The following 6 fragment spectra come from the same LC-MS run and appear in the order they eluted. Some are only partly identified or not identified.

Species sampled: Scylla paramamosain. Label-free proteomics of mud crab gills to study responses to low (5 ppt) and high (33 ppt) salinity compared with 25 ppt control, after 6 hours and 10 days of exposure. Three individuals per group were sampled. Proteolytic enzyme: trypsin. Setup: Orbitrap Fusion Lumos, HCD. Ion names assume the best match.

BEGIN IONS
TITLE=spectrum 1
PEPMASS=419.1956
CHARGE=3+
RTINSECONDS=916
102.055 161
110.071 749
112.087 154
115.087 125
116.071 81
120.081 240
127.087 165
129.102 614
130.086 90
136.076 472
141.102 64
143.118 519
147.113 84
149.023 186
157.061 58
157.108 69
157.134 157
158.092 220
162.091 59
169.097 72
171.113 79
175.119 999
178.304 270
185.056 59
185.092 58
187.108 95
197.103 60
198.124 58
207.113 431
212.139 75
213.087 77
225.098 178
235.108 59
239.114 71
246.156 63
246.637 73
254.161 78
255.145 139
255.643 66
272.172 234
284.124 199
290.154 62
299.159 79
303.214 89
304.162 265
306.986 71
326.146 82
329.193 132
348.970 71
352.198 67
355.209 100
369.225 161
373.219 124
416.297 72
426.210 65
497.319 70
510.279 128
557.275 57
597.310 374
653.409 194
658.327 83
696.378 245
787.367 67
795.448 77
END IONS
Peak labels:
immonium E	102.055
immonium H	110.071
immonium R-17	112.087
immonium F	120.081
immonium Y	136.076
y1-18	157.108
y1-17	158.092
y1	175.119
a2	207.113
b2	235.108
y2	246.156
y5	557.275
y6	658.327
y7	787.367
Match: SFAYETSSHAR, probability 70%

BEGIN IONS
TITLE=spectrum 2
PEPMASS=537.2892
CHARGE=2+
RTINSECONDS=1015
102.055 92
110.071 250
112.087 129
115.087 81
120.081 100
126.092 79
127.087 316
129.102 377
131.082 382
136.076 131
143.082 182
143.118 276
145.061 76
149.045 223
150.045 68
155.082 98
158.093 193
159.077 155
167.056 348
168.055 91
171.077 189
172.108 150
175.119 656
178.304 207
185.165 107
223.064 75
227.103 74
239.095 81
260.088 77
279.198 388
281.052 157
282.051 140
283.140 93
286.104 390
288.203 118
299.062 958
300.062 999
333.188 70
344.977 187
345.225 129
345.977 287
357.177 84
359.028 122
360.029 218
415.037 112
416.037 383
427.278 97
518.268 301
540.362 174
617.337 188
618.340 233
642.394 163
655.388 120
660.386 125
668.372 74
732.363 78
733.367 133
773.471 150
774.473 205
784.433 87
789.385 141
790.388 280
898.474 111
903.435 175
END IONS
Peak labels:
immonium E	102.055
immonium R-17	112.087
a2	131.082
y1-17	158.093
b2	159.077
y1	175.119
y4(2+)	279.198
y2	288.203
y3-17	427.278
y4-17	540.362
y5-17	655.388
y6-17	784.433
y7-17	898.474
Match: SANEDLRLR, probability 75%

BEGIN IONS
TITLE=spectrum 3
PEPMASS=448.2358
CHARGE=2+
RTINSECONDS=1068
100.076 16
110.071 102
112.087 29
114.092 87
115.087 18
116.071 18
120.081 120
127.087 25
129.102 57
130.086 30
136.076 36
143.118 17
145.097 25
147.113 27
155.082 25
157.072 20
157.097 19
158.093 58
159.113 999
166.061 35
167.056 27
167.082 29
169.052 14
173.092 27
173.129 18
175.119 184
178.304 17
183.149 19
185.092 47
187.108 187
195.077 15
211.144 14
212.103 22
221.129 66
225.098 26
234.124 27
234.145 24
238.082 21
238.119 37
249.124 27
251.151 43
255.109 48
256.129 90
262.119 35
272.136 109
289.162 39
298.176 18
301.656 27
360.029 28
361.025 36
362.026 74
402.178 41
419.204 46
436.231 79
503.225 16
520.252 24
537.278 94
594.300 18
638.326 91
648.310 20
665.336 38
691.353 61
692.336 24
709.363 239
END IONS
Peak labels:
immonium R-17	112.087
immonium F	120.081
int AT-28	145.097
int AT-18	155.082
y1-17	158.093
a2	159.113
int AT	173.092
y1	175.119
b2	187.108
int TF-28	221.129
int FN-28	234.124
int TF	249.124
int FN	262.119
y2-17	272.136
y2	289.162
y3-17	419.204
y3	436.231
y4-17	520.252
y4	537.278
y5	638.326
y6-18	691.353
y6-17	692.336
y6	709.363
Match: SVATTFNR, probability 95%

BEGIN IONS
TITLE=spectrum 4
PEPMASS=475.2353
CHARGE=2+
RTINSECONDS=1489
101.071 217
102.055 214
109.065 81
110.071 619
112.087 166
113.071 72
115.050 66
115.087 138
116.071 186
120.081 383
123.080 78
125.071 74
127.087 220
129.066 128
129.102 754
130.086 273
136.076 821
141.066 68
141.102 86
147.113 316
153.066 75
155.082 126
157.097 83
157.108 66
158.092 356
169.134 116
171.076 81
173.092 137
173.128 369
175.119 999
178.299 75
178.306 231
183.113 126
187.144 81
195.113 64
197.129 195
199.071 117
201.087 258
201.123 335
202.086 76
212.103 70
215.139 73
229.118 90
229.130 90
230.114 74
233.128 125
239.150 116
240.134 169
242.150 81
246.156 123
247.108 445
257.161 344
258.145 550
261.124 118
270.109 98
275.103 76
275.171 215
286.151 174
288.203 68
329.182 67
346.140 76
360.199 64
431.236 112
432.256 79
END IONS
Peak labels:
immonium Q	101.071
immonium E	102.055
y1-18	129.102
y1-17	130.086
immonium Y	136.076
y1	147.113
a2	247.108
y2-18	257.161
y2-17	258.145
b2	275.103
y2	275.171
y6-18(2+)	329.182
b3	346.140
Match: [-17.0265]-QYAESIQK, probability 30%

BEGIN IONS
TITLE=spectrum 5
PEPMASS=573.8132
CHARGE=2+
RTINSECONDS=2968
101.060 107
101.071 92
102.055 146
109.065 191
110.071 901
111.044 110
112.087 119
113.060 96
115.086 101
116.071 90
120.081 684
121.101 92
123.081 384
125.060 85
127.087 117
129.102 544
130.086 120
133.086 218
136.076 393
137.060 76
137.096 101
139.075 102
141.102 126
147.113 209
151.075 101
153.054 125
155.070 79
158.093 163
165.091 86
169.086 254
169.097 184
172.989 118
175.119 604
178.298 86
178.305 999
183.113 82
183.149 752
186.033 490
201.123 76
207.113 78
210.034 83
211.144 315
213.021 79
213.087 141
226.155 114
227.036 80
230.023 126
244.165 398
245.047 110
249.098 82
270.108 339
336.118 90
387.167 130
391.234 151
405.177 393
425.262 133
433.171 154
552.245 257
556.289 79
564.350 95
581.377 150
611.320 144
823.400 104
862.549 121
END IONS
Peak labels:
immonium F	120.081
y1-18	129.102
y1-17	130.086
immonium Y	136.076
y1	147.113
a2	183.149
b2	211.144
y2-18	226.155
y2	244.165
int PDG	270.108
int DGY	336.118
y3	391.234
int PDGY	433.171
y5	611.320
y7	823.400
Match: IPIPDGYFPK, probability 90%

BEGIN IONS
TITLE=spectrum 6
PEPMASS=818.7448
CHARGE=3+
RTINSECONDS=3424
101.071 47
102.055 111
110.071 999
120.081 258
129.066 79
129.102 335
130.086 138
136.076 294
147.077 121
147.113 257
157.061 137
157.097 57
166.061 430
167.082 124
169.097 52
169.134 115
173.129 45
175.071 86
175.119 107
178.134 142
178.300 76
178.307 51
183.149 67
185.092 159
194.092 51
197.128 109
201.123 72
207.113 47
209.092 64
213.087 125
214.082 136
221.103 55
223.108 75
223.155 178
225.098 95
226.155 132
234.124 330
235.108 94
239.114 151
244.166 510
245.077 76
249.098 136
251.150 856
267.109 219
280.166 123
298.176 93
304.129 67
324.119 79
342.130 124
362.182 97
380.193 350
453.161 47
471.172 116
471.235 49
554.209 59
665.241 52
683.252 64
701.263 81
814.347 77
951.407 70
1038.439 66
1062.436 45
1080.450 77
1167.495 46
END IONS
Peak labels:
immonium E	102.055
immonium H	110.071
immonium F	120.081
y1-18	129.102
y1-17	130.086
int SS-28	147.077
y1	147.113
int SS-18	157.061
int SL-28	173.129
int SS	175.071
int PD-28	185.092
int SL	201.123
int SF-28	207.113
int PD	213.087
a2	223.155
int HS	225.098
y2-18	226.155
int SF	235.108
int HE-28	239.114
y2	244.166
int DE	245.077
int HE-18	249.098
b2	251.150
int HE	267.109
int EPD-18	324.119
int EPD	342.130
b3-18	362.182
b3	380.193
int EPDE	471.172
int HSFV	471.235
int PDEETE	701.263
b8	951.407
b9-18	1062.436
b9	1080.450
Match: IHEPDEETELHSFVFSSLLPK, probability 90%